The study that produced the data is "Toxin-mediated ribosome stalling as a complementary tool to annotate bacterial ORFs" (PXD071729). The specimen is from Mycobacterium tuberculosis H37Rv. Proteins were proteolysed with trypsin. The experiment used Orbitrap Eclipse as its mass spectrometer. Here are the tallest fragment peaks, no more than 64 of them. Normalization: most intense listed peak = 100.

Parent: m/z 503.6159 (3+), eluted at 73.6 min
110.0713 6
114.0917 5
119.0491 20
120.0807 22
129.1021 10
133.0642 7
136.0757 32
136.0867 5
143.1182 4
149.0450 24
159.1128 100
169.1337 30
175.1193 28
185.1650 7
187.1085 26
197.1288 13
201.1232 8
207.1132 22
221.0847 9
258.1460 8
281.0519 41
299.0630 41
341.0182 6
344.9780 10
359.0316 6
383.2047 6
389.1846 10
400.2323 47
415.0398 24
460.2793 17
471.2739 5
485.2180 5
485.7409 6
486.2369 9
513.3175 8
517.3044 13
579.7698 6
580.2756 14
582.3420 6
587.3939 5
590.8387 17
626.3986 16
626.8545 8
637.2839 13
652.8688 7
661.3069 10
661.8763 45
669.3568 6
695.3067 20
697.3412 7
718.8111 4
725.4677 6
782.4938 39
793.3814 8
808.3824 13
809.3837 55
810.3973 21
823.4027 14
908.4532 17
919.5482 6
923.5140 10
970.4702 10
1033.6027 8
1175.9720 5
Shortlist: {"SVAAFGGHGVLIPQR": "99%"}
PTMs: none; Chemical formula: C68H109N21O18; Calculated monoisotopic mass: 1507.8259 Da; Matched intensity: 40%; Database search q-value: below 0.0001; Species: Mycobacterium tuberculosis; Precursor neutral mass: 1507.826 Da; Residues whose order the peaks leave open: S1-V2, P13-Q14
Peak identities: 110.0713 -> immonium H, 120.0807 -> immonium F, 159.1128 -> a2, 175.1193 -> y1, 187.1085 -> b2, 258.1460 -> b3, 383.2047 -> y3-NH3, 400.2323 -> y3, 460.2793 -> y8²⁺, 513.3175 -> y4, 517.3044 -> y10²⁺, 590.8387 -> y11²⁺, 626.3986 -> y5, 661.8763 -> y13²⁺, 725.4677 -> y6, 782.4938 -> y7, 919.5482 -> y8, 1033.6027 -> y10
Further peaks fit a co-eluting peptide: AYDGMFKDEFER (3+, m/z 503.22): 580.2756 -> y4, 695.3067 -> y5, 823.4027 -> y6, 970.4702 -> y7